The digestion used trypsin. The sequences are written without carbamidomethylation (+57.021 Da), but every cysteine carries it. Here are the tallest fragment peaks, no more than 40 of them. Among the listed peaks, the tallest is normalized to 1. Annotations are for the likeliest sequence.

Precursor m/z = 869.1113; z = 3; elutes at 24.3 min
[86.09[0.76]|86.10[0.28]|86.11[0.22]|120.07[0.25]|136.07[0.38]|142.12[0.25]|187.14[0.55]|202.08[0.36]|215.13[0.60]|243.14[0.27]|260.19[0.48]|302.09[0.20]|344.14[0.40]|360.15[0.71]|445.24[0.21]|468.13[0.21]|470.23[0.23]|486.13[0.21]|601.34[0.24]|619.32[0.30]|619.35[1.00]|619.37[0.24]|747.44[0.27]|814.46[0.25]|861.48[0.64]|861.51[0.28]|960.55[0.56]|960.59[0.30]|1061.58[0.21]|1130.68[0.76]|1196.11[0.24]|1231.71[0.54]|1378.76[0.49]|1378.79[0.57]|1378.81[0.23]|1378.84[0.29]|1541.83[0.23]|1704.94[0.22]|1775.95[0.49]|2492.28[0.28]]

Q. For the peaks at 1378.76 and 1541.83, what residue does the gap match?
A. The step is 163.07; tyrosine (Y) has residue mass 163.06 and matches it.

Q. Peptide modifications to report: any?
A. None.

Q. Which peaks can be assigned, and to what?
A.
* 86.09 = a1
* 187.14 = a2
* 215.13 = b2
* 260.19 = y2
* 344.14 = internal DDI
* 470.23 = b5-NH3
* 601.34 = y5-H2O
* 619.35 = y5
* 747.44 = y6
* 861.48 = y7
* 960.55 = y8
* 1130.68 = y10
* 1196.11 = y21(2+)
* 1231.71 = y11
* 1378.76 = y12
* 1541.83 = y13
* 1704.94 = y14
* 1775.95 = y15
* 2492.28 = y22

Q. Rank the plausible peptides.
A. ITSNADDIAYYFTGIVNKPFDIK 0.99

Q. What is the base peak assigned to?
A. m/z 619.35 = y5; the last 5 residues (PFDIK), charge 1+.

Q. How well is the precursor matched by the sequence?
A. The calculated value is m/z 869.1110, and the resulting error is +0.3 ppm.

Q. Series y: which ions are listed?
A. y2, y5, y6, y7, y8, y10, y11, y12, y13, y14, y15, y21 and y22.